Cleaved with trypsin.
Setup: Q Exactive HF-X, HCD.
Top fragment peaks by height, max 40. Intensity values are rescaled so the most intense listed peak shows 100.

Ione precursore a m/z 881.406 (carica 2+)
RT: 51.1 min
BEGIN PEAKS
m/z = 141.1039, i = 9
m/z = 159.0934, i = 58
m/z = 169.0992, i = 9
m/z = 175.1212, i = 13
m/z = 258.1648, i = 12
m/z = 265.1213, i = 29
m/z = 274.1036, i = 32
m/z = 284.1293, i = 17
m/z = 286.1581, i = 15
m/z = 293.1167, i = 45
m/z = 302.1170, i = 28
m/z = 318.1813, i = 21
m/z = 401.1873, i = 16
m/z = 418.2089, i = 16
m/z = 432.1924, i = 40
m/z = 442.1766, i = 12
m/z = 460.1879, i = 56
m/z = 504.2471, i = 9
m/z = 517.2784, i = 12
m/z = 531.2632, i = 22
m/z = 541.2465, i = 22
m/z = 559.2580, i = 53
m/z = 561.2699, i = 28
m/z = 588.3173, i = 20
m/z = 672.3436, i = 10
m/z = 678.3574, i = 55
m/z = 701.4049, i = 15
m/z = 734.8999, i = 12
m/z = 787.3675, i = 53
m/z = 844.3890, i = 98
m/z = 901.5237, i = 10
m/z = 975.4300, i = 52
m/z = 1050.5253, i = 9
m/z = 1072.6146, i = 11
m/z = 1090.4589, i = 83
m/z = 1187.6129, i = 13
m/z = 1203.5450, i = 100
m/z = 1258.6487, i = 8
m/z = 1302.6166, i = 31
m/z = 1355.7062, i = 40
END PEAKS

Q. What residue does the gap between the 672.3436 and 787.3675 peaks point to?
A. The difference is 115.0239, which corresponds to aspartate (D), residue mass 115.0269.

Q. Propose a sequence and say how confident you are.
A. SADWVIDMGPEGGEGGGK 0.99

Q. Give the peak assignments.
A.
  318.18 y4
  504.25 y6
  561.27 y7
  844.39 y10
  1090.46 y12
  1203.55 y13
  1302.62 y14
  274.10 b3
  460.19 b4
  559.26 b5
  672.34 b6
  787.37 b7
  975.43 b9
  442.18 b4-18
  541.25 b5-18
  432.19 a4
  531.26 a5
  258.16 int(WV-28)
  284.13 int(GPE)
  286.16 int(WV)
  302.12 int(DW)
  401.19 int(DWV)
  159.09 immonium W
Another precursor seems to contribute: EYLPADGNSLLAVQDR, 2+, precursor 880.96. Ions: y1 175.12, b2 293.12, y3 418.21, y4 517.28, y5 588.32, y6 701.40, y8 901.52, y11 1187.61, y12 1258.65, y13 1355.71